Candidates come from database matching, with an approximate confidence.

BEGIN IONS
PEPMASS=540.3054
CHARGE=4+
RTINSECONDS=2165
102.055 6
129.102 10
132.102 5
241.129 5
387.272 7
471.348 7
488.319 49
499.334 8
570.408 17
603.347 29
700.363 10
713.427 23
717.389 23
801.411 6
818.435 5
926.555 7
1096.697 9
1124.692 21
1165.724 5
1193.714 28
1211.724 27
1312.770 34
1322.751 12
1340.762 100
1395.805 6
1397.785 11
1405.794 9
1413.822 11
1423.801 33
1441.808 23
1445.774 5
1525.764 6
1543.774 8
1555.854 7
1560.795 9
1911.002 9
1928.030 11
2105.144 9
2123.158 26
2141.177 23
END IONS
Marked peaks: {"102.055": "imm. E", "132.102": "y1", "241.129": "b2-NH3", "387.272": "y3", "488.319": "y4", "499.334": "b4", "603.347": "y5", "700.363": "y6-NH3", "713.427": "b6", "717.389": "y6", "801.411": "y7-NH3", "818.435": "y7", "926.555": "b8", "1096.697": "a10", "1124.692": "b10", "1193.714": "b11-H2O", "1211.724": "b11", "1312.770": "a12", "1322.751": "b12-H2O", "1340.762": "b12", "1413.822": "a13", "1423.801": "b13-H2O", "1441.808": "b13", "1445.774": "y13", "1543.774": "y14-NH3", "1555.854": "b14", "1560.795": "y14", "1911.002": "b17-NH3", "1928.030": "b17"}
Likeliest peptide: TRKIVDGRVVSETNDTRVL (0.99)
Monoisotopic mass: 2157.1866 Da; Mass error: +2.7 ppm; Intensity explained: 80%; Protein's organism: Mus musculus

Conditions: Derived from Mus musculus. No protease was used to prepare these peptides. Recorded on Q Exactive.